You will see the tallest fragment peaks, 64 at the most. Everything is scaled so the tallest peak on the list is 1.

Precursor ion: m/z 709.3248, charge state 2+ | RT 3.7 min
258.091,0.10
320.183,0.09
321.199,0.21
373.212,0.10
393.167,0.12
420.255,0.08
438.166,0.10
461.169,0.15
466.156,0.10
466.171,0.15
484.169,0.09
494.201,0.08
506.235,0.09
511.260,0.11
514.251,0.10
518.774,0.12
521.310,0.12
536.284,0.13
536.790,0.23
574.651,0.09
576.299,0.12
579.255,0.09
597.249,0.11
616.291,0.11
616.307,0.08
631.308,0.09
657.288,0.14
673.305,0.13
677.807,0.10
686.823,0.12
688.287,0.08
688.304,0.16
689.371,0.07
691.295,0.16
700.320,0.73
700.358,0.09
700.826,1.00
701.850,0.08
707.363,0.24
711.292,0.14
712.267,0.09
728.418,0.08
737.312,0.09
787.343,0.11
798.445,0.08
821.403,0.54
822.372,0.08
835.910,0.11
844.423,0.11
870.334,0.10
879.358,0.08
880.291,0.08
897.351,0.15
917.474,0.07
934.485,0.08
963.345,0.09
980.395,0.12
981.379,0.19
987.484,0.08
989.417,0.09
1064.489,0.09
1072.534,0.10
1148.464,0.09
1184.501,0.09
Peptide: (cam)-EC(cam)HLNADTVSSK [more likely than not, 65%]; alternatively E(cam)C(cam)HLNADTVSSK [less likely, 20%]
Protein: AP-2 complex subunit beta (Ap2b1, Q9DBG3)
Fragment ions for the leading candidate: y4 (420.255); y7 (707.363); y8 (821.403); y9 (934.485); y10^2+ (536.284); y11^2+ (616.291); b3 (484.169); b4 (597.249); b5 (711.292); b7 (897.351); b10 (1184.501); y9-17 (917.474); b3-18 (466.156); b7-18 (879.358); b8-18 (980.395); b8-17 (981.379); prec-18^2+ (700.320); prec-17^2+ (700.826)

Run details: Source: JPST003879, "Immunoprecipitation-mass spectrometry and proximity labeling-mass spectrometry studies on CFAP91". Sample from Mus musculus. Peptides were generated by digestion with trypsin.